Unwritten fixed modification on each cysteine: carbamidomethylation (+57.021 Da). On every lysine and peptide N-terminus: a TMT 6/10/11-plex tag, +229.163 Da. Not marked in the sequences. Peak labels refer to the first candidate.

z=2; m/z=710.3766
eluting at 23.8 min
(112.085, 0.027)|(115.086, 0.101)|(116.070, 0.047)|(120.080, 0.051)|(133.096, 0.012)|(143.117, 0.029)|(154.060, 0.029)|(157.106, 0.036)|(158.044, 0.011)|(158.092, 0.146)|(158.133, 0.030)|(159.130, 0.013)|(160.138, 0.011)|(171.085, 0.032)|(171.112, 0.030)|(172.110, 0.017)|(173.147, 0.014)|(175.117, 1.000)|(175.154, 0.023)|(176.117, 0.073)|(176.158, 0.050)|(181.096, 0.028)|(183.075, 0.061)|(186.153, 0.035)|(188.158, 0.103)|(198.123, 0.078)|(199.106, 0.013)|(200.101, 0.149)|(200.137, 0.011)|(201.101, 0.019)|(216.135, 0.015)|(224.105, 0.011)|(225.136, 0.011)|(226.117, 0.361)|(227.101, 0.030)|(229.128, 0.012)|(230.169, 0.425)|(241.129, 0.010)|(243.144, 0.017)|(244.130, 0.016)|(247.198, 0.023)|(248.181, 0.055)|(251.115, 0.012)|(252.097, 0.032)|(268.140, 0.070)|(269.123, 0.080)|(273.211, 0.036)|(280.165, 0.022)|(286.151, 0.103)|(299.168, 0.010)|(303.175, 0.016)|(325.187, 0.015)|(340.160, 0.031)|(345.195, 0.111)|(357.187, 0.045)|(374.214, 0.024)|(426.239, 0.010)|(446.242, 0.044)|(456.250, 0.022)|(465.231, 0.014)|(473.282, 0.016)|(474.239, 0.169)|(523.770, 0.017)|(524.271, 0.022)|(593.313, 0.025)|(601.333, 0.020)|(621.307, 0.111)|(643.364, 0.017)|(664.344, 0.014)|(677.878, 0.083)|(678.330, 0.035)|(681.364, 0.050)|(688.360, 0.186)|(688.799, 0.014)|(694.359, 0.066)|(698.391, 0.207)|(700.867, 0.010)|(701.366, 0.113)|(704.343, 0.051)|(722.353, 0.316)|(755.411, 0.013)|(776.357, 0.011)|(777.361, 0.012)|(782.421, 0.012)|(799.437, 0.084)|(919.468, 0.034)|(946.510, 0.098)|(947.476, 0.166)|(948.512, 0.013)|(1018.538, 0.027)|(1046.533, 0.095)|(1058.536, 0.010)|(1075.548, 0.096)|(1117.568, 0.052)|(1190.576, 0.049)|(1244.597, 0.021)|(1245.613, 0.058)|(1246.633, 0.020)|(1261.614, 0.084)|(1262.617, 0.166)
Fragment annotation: y1 at 175.117, y2 at 303.175, y3 at 374.214, y4 at 473.282, y5 at 601.333, y6 at 698.391, y7 at 799.437, y8 at 946.510, y9 at 1075.548, b1 at 345.195, b2 at 474.239, b3 at 621.307, b4 at 722.353, b7 at 1046.533, b8 at 1117.568, b9 at 1245.613, y1-H2O at 157.106, y1-NH3 at 158.092, y2-NH3 at 286.151, y3-NH3 at 357.187, y4-NH3 at 456.250, y6-NH3 at 681.364, y7-NH3 at 782.421, b4-H2O at 704.343, a2 at 446.242, a3 at 593.313, a4 at 694.359, a7 at 1018.538, precursor-H2O²⁺ at 701.366, internal VA-CO at 143.117, internal VA at 171.112, internal TP-H2O at 181.096, internal PQ-CO at 198.123, internal TP at 199.106, internal AQ at 200.101, internal PQ at 226.117, internal QVA at 299.168, internal PQV at 325.187, immonium R-NH3 at 112.085, immonium F at 120.080, intact tag at 230.169
Potential peptides:
1. DEFTPQVAQR [0.99]
Modified residues: only the fixed ones; Molecular formula: C59[13C]4H99N16[15N]O20; Calculated mass: 1418.7357 Da; Precursor mass error: +2.1 ppm; Explained intensity: 67%; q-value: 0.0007; Residues whose order the peaks leave open: none

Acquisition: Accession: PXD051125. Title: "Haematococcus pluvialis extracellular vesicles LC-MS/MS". Conditions of this sample: organism: Haematococcus pluvialis; material: extracellular vesicles from culture medium; treatment: high light (350 µmol/m2/s) and sodium acetate (45 mM) stress; extract: exosome protein extraction kit, tryptic peptides; method: TMT labelling, HPLC fractionation, LC-MS/MS. Digestion was done with trypsin.